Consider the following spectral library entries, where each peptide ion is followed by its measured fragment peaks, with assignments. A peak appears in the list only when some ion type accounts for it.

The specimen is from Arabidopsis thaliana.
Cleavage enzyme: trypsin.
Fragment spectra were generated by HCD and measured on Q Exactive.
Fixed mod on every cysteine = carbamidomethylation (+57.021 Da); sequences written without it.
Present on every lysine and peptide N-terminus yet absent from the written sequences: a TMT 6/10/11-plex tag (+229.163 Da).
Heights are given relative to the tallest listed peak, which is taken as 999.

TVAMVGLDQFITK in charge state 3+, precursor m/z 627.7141
120.082 423 imm(F)
143.119 113 int. VA-CO
157.100 23 int. VG
171.115 126 int. VA
229.125 46 int. LD
230.175 303 intact tag
231.117 53 int. MV
244.095 161 int. DQ
248.146 35 int. QF-CO
276.138 27 int. QF
286.145 65 int. GLD
331.223 52 b1
376.282 392 y1
385.213 50 int. VGLD
430.290 115 b2
477.330 999 y2
501.330 404 b3
590.416 576 y3
604.382 56 a4
632.373 738 b4
703.443 34 a5
731.442 340 b5
737.488 231 y4
788.465 741 b6
848.529 48 y5-NH3
901.549 101 b7
980.577 39 y6
1016.584 186 b8
1144.642 59 b9
Certainty: secure

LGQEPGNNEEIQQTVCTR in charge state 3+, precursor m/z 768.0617
175.123 345 y1
230.175 751 intact tag
269.129 134 int. PGN
343.257 168 b1
400.284 167 b2
436.206 236 y3
437.719 101 y7-H2O^2
528.346 275 b3
535.283 99 y4
629.397 294 a4
636.326 326 y5
657.391 999 b4
764.384 317 y6
892.454 364 y7
1005.537 223 y8
1134.576 174 y9
Certainty: secure

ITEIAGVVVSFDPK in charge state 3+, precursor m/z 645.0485
120.080 180 imm(F)
171.149 54 int. VV-CO
187.107 42 int. VS
199.144 32 int. VV
207.112 60 int. SF-CO
230.169 187 intact tag
235.107 27 int. SF
237.166 60 y2^2
263.104 18 int. FD
268.164 28 int. VVS-H2O
286.173 12 int. VVS
315.258 19 a1
343.253 48 b1
350.131 25 int. SFD
376.274 140 y1
444.304 16 b2
455.313 13 y2-H2O
473.326 999 y2
570.346 16 y3-H2O
573.342 146 b3
588.357 55 y3
658.432 18 a4
686.425 126 b4
735.425 36 y4
736.429 39 y12-H2O^2
757.460 96 b5
786.495 14 a6
814.482 457 b6
822.453 34 y5
885.559 43 a7
913.549 173 b7
1012.623 41 b8
Certainty: secure

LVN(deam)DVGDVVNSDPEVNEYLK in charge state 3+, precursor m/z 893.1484
136.079 119 imm(Y)
230.174 938 intact tag
315.264 108 a1
343.259 191 b1
376.282 637 y1
442.334 212 b2
489.373 299 y2
557.360 407 b3
652.437 462 y3
672.388 469 b4
781.476 146 y4
895.522 454 y5
943.513 999 b7
1042.582 298 b8
1141.654 186 b9
1203.678 122 y8-NH3
Certainty: secure

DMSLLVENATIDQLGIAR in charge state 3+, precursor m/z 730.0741
158.096 64 y1-NH3
175.121 320 y1
186.091 72 int. NA
226.087 73 int. EN-H2O
229.124 131 int. VE
230.174 498 intact tag
244.097 143 int. EN
246.160 113 y2
343.170 72 int. VEN
416.271 269 y4
476.245 78 b2
529.351 142 y5
545.264 65 b3-H2O
563.276 302 b3
640.393 78 y6-NH3
648.374 159 a4
657.415 449 y6
676.364 931 b4
761.457 63 a5
772.442 436 y7
789.451 999 b5
885.530 314 y8
888.521 300 b6
986.583 295 y9
1017.566 170 b7
1057.614 68 y10
1171.665 121 y11
1300.714 70 y12
Certainty: secure

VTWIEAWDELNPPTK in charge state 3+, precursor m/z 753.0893
159.094 612 imm(W)
230.173 716 intact tag
245.080 148 int. DE
287.693 204 y3^2
329.243 147 b1
336.222 556 y4^2
376.281 386 y1
477.328 235 y2
574.385 631 y3
616.373 325 b3
671.439 999 y4
729.458 358 b4
858.501 519 b5
929.541 840 b6
Certainty: secure